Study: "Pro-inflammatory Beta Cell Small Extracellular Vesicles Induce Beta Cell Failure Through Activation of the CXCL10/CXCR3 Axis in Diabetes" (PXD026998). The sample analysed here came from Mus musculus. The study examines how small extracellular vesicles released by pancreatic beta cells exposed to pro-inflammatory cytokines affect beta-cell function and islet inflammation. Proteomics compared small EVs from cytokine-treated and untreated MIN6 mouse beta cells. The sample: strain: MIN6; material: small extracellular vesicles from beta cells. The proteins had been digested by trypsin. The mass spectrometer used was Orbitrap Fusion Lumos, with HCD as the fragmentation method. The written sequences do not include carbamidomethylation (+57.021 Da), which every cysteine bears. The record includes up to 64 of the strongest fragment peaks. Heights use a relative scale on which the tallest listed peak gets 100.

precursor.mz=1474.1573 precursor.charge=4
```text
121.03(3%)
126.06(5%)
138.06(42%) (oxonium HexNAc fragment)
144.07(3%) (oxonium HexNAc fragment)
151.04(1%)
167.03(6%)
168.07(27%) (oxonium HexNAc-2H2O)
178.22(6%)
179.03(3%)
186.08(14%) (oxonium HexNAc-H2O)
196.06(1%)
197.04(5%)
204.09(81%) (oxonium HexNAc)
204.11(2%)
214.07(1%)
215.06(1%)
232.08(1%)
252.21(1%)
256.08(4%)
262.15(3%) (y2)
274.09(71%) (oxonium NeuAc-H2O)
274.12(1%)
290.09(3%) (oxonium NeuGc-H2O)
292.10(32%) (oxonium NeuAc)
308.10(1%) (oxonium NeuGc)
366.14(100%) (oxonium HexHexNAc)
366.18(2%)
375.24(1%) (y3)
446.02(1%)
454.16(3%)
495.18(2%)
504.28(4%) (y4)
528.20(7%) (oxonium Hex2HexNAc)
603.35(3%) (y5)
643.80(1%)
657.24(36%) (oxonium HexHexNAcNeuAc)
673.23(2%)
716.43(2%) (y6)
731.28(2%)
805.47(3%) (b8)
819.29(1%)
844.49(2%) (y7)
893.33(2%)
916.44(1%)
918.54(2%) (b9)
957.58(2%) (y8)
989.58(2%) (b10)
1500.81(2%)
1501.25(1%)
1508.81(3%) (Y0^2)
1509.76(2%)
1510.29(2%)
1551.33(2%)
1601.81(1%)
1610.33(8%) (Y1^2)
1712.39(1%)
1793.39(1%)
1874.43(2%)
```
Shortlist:
- VVHAVEVALATFNAESN(+2876.99)GSYLQLVEISR 90%
Bond coverage: 10 of 27
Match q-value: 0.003
Protein match: Alpha-2-HS-glycoprotein (AHSG, P12763)
Residues: 160-187
Species: Bos taurus
Neutral mass: 5892.600 Da
Order taken from the database: V1-A8, T11-Y20, S27-R28